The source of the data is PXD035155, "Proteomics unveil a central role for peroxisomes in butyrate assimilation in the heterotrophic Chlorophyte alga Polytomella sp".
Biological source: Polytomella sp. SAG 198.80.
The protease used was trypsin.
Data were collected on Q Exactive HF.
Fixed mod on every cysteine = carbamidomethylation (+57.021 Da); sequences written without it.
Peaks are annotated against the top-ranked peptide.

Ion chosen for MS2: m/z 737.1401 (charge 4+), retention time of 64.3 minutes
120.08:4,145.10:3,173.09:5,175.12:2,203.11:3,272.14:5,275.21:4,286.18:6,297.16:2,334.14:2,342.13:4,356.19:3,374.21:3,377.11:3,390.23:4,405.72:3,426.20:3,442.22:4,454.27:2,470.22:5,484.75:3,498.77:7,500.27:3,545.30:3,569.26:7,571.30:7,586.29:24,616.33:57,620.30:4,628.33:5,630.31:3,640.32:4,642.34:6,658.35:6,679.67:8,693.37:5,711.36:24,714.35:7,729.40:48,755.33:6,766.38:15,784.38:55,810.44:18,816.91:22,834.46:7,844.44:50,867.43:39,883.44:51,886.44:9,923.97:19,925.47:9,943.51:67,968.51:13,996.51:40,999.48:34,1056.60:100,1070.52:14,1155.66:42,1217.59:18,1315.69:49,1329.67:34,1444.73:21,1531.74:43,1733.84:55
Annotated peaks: 1056.60 = y9, 943.51 = y8, 616.33 = y5, 1733.84 = y15, 844.44 = y7, 1315.69 = y11, 729.40 = y6, 1531.74 = y13, 1155.66 = y10, 867.43 = y15^2, 711.36 = b8-H2O, 816.91 = y14^2, 1444.73 = y12, 923.97 = y16^2, 810.44 = b9-H2O, 766.38 = y13^2, 968.51 = b11-H2O, 714.35 = y12-NH3^2, 642.34 = b7, 286.18 = b3, 658.35 = y11^2, 173.09 = b2, 470.22 = int. PEDK, 342.13 = int. PED, 390.23 = y3, 275.21 = y2, 500.27 = b5, 145.10 = a2, 377.11 = int. SEC
Proposed peptides: {"TALVDAASVASLITTSECVIVDLPEDKK": 0.99}
Elemental formula: C127H217N31O46S | Monoisotopic mass: 2944.5315 Da | Observed mass: 2944.531 Da | Order not shown by the fragments: T1-A2, V4-D5, S8-L12, P24-E25